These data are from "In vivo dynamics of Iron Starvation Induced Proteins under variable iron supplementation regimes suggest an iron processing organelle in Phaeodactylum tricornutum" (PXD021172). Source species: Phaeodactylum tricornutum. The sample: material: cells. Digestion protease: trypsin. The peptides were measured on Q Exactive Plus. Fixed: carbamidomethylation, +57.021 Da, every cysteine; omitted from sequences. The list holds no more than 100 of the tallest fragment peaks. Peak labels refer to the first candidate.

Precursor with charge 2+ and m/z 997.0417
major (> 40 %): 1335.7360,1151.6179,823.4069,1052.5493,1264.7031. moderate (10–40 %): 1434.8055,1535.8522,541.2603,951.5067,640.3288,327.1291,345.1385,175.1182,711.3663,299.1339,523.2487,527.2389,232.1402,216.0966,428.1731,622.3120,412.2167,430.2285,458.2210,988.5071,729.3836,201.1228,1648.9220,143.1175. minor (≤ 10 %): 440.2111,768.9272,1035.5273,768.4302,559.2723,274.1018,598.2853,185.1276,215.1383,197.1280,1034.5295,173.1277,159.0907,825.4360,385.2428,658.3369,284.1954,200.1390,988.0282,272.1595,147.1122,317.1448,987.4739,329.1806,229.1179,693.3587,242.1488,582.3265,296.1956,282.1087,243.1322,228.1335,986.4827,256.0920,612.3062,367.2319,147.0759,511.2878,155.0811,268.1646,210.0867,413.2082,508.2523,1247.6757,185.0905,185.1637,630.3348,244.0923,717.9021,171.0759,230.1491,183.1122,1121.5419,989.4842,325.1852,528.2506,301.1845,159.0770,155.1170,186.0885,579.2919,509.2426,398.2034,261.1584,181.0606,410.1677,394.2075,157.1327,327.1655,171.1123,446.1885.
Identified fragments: 175.1182 y1, 232.1402 y2, 508.2523 y4, 579.2919 y5, 823.4069 y7, 951.5067 y8, 1052.5493 y9, 1151.6179 y10, 1264.7031 y11, 1335.7360 y12, 1434.8055 y13, 717.9021 y13^2, 1535.8522 y14, 768.4302 y14^2, 1648.9220 y15, 274.1018 b3, 345.1385 b4, 458.2210 b5, 559.2723 b6, 658.3369 b7, 729.3836 b8, 1034.5295 y9-H2O, 1035.5273 y9-NH3, 1247.6757 y11-NH3, 256.0920 b3-H2O, 327.1291 b4-H2O, 440.2111 b5-H2O, 541.2603 b6-H2O, 640.3288 b7-H2O, 711.3663 b8-H2O, 317.1448 a4, 430.2285 a5, 988.0282 prec-H2O^2, 143.1175 int VA-CO, 157.1327 int AL-CO, 171.1123 int VA, 173.1277 int TV-CO, 183.1122 int TV-H2O, 185.1276 int AL, 197.1280 int LT-H2O, 201.1228 int TV, 215.1383 int LT, 216.0966 int SGA, 230.1491 int TK, 242.1488 int GAL, 272.1595 int TVA, 284.1954 int VAI, 329.1806 int SGAL, 385.2428 int ALTV, 768.9272 y14^2 iso1
Sequence: ESGALTVAIVTKPFAFEGR (confidence 99%)
Modified residues: none
Molecular formula: C91H145N23O27
From protein: Cell division protein FtsZ (PTTT1_LOCUS50652, A0A8J9TYS6)
Position in protein: 99-117
Protein's organism: Phaeodactylum tricornutum
Precursor neutral mass: 1992.069 Da
Order not fixed by the main ion series: E1-G3, P13-F14, F16-E17